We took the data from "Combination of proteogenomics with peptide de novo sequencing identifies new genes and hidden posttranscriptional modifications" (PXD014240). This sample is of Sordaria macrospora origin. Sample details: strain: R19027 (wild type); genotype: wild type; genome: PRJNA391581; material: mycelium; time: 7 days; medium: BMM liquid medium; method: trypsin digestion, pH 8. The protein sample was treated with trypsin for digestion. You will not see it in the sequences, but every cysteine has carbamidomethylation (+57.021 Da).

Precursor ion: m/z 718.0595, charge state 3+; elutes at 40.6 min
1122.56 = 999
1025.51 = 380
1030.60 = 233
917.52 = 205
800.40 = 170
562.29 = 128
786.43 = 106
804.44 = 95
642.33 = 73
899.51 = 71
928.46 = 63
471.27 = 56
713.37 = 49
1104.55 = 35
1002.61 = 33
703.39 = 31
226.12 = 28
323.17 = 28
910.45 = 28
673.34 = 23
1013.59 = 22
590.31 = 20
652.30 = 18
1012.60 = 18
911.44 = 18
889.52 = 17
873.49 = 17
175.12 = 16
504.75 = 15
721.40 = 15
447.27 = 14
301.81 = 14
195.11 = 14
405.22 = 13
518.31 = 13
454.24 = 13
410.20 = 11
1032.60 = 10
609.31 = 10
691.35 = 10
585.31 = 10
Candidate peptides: {"IPVHANATLLPPQSAGNPQAR": "99%"}
Elemental formula: C94H154N30O28 | Theoretical neutral mass: 2151.1549 Da | Backbone bonds with an ion: 14 of 20 | Protein match: Putative phospholipase (SMACR_07063, A0A8S8ZTS7) | Position in protein: 108-128 | Species: Sordaria macrospora | Neutral mass: 2151.157 Da
Peak assignments: 1122.56 y11+; 1025.51 y10+; 1030.60 b10+; 917.52 b9+; 800.40 y8+; 786.43 b8-H2O+; 804.44 b8+; 642.33 y6+; 899.51 b9-H2O+; 928.46 y9+; 471.27 y4+; 713.37 y7+; 1104.55 y11-H2O+; 1002.61 a10+; 703.39 b7+; 226.12 internal PQ; 323.17 internal PPQ; 910.45 y9-H2O+; 1013.59 b10-NH3+; 590.31 internal PVHANA; 1012.60 b10-H2O+; 911.44 y9-NH3+; 889.52 a9+; 175.12 y1+; 504.75 y10-NH3++; 447.27 b4+; 195.11 internal PP; 405.22 internal PVHA; 518.31 b5+; 454.24 y4-NH3+; 410.20 internal PPQS; 585.31 y5+